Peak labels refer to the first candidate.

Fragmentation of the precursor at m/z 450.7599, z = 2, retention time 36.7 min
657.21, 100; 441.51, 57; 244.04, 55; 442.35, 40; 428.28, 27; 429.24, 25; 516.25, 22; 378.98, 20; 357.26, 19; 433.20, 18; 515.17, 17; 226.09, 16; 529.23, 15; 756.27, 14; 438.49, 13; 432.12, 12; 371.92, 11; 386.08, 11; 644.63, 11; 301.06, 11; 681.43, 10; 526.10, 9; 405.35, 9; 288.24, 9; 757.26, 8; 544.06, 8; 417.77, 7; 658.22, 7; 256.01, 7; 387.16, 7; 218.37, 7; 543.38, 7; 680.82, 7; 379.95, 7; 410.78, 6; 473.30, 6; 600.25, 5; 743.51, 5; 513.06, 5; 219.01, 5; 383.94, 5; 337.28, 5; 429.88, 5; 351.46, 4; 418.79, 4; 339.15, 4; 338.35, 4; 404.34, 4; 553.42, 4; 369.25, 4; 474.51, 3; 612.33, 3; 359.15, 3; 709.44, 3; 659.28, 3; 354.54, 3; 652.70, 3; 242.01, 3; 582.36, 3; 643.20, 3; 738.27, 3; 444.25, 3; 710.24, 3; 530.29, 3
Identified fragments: 357.26: y3 +LPK, 428.28: y4 +A, 529.23: y5 +T, 600.25: y6 +A, 756.27: y8 +VG, 378.98: y8 2+, 301.06: b3 +[Carbamyl]-TVG, 371.92: b4 +A, 544.06: b6 +TA, 339.15: y3-H2O, 738.27: y8-H2O, 526.10: b6-H2O, 226.09: b2-H2O or y2-H2O, 244.04: y2 or b2, 657.21: y7 or b7, 441.51: prec-H2O 2+, 530.29: y5 iso1, 757.26: y8 iso1
Suggested sequence: [Carbamyl]-TVGATALPK (prob. 0.90)
Molecular formula: C39H69N11O13
Calculated mass: 899.5076 Da
Cleavages seen: 5 of 8
Order not shown by the fragments: V2-G3, L7-K9

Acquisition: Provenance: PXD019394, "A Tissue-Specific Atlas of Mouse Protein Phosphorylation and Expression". The biological source of the sample is Mus musculus. Experimental condition: run type: fraction series; material: testis; extract: phosphopeptides, SCX-IMAC enrichment; fraction: 3. Digestion protease: trypsin. For these measurements the instrument was LTQ Orbitrap and fragmentation was done by CID. The fragment scans are low resolution (about ±0.5 m/z).